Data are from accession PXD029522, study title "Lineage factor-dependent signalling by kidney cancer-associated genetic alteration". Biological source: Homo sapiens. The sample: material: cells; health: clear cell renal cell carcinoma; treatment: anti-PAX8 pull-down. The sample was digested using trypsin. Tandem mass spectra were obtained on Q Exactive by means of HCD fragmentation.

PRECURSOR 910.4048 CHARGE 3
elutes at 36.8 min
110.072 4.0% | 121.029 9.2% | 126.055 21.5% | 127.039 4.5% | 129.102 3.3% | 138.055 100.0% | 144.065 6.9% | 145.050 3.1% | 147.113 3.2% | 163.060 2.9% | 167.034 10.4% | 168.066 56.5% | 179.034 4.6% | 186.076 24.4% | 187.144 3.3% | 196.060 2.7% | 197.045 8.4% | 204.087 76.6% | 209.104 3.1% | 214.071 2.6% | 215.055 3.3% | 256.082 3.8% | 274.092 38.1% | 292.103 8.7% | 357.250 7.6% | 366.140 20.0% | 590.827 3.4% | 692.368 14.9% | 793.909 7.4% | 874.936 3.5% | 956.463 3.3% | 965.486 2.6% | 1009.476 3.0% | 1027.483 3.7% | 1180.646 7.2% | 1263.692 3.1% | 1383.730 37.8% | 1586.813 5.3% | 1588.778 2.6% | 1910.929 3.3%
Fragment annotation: immonium H = 110.072; y(1)-H2O = 129.102; HexNAc fragment oxonium = 138.055; HexNAc fragment oxonium = 144.065; y(1) = 147.113; HexNAc-2H2O oxonium = 168.066; HexNAc-H2O oxonium = 186.076; HexNAc oxonium = 204.087; b(2) = 209.104; NeuAc-H2O oxonium = 274.092; NeuAc oxonium = 292.103; y(3) = 357.250; HexHexNAc oxonium = 366.140; Y0++ = 590.827; Y1++ = 692.368; Y2++ = 793.909; Y3++ = 874.936; Y0 = 1180.646; Y1 = 1383.730; Y2 = 1586.813; Y4 = 1910.929
First choice: HAN[Glycan:HexNAc3Hex4NeuAc1]WTLTPLK
Confidence in the match: 0.90
Chemical formula: C114H181N19O57
Monoisotopic mass: 2728.1849 Da
Share of listed intensity explained: 82%
Source protein: Serum paraoxonase/arylesterase 1 (PON1, P27169)
Residues: 251-260
Precursor neutral mass: 2728.193 Da
Residues whose order the peaks leave open: H1-A2, N3-T7, P8-L9